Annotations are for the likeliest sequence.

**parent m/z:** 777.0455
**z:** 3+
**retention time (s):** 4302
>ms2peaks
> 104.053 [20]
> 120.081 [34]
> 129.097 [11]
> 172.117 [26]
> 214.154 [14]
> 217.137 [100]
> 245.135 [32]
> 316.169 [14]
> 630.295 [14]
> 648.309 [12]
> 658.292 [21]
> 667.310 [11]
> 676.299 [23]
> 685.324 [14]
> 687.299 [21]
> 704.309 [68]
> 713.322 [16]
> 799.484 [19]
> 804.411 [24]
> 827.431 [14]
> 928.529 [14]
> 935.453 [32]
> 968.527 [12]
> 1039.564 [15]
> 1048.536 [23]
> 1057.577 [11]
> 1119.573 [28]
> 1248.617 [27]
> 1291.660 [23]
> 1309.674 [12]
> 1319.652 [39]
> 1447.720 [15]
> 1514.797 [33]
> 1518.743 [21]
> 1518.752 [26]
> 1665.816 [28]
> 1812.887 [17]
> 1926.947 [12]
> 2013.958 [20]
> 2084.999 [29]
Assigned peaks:
m/z 804.411: y7
m/z 935.453: y8 +M
m/z 1048.536: y9 +L
m/z 1119.573: y10 +A
m/z 1248.617: y11 +E
m/z 1319.652: y12 +A
m/z 1447.720: y13 +Q
m/z 1518.743: y14 +A
m/z 1665.816: y15 +F
m/z 1812.887: y16 +F
m/z 2013.958: y18 +SN
m/z 2084.999: y19 +A
m/z 245.135: b2 +ML
m/z 316.169: b3 +A
m/z 217.137: a2
m/z 104.053: imm M
m/z 120.081: imm F
Putative peptide: MLASNFFAQAEALMVGKDEEK (confidence 99%)
Chemical formula: C102H161N25O33S2; Measured neutral mass: 2328.115 Da; Order not fixed by the main ion series: M1-L2, S4-N5, V15-K21

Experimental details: Proteins were subjected to digestion with trypsin.